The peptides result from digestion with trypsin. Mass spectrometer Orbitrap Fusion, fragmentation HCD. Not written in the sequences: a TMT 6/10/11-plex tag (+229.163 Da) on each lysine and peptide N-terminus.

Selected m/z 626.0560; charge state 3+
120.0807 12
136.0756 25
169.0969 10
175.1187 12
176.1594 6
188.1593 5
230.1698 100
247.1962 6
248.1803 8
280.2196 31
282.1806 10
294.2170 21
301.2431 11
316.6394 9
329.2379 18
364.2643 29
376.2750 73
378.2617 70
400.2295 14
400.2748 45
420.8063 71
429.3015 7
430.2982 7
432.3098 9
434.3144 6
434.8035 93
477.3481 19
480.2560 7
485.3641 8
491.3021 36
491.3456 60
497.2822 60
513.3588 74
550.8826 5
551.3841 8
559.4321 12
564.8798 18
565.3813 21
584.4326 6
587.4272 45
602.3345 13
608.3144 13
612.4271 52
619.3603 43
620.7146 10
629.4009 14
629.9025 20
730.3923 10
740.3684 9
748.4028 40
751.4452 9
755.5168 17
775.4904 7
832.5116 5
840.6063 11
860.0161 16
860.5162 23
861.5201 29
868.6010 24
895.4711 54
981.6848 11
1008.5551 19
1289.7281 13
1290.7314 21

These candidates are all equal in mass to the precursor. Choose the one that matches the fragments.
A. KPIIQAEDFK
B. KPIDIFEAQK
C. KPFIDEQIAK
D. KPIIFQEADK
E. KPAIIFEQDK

Which one? E, KPAIIFEQDK. The counts of b and y ions that match are 4 for A, 4 for B, 4 for C, 5 for D and 17 for E.

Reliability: 99%
Fragment assignments:
120.08: imm(F)
169.10: int. PA
230.17: whole tag
282.18: int. PAI
294.22: b1^2+
376.28: y1
378.26: b3^2+
434.80: b4^2+
491.30: y2
491.35: b5^2+
559.43: a1
564.88: b6^2+
565.38: b6^2+ M+1
587.43: b1
602.33: y3-NH3
619.36: y3
629.40: b7^2+
629.90: b7^2+ M+1
730.39: y4-H2O
748.40: y4
755.52: b3
840.61: a4
868.60: b4
895.47: y5
981.68: b5
1008.56: y6
1289.73: y9
1290.73: y9 M+1